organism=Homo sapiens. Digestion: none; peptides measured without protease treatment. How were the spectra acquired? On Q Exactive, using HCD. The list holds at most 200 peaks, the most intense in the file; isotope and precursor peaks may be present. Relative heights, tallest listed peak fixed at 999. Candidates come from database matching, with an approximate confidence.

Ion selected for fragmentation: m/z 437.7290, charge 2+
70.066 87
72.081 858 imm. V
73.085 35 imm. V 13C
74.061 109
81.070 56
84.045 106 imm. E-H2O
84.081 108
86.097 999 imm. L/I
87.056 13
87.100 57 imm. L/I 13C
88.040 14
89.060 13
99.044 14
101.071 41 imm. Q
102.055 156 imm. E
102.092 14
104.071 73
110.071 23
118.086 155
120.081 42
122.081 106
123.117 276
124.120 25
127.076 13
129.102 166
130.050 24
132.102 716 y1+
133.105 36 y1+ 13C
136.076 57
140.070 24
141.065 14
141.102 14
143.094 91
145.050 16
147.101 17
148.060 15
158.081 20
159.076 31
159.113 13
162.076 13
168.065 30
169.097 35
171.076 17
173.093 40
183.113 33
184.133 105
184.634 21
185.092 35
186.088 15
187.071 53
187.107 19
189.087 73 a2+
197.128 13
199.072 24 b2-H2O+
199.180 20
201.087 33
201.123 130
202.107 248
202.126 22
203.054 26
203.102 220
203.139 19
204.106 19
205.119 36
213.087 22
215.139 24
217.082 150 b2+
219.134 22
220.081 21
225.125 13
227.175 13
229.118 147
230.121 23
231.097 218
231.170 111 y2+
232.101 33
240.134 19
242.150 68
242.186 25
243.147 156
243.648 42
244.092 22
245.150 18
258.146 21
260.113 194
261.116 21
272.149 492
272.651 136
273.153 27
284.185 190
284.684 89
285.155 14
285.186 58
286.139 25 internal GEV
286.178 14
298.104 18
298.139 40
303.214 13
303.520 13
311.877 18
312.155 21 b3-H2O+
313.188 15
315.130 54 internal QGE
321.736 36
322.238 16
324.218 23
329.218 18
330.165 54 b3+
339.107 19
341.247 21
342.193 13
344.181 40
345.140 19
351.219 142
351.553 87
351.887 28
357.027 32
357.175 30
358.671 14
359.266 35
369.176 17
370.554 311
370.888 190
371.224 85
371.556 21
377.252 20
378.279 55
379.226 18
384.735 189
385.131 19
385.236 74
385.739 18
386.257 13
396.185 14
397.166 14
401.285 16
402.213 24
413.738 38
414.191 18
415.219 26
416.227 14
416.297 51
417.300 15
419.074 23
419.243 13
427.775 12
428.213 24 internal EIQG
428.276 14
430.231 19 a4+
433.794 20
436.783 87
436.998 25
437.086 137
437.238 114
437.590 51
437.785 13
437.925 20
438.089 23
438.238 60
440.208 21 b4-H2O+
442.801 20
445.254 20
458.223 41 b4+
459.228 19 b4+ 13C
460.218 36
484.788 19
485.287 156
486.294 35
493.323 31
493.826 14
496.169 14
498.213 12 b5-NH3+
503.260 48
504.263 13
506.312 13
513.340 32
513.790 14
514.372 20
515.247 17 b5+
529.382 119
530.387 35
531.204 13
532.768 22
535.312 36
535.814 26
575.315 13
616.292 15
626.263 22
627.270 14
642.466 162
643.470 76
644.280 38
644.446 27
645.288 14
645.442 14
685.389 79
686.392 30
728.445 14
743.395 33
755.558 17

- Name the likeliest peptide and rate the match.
  SEIQGEVL
Confidence in the match: fairly confident, 85%
Close rivals: SELEGQVL, doubtful, 5%
More than one peptide fits the precursor and some of the fragments.

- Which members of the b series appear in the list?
  b2, b3, b4 and b5.

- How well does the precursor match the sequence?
  Calculated m/z: 437.7295; error: -1.0 ppm.

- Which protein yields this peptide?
  BAG family molecular chaperone regulator 5 (BAG5, Q9UL15), residues 377 to 384.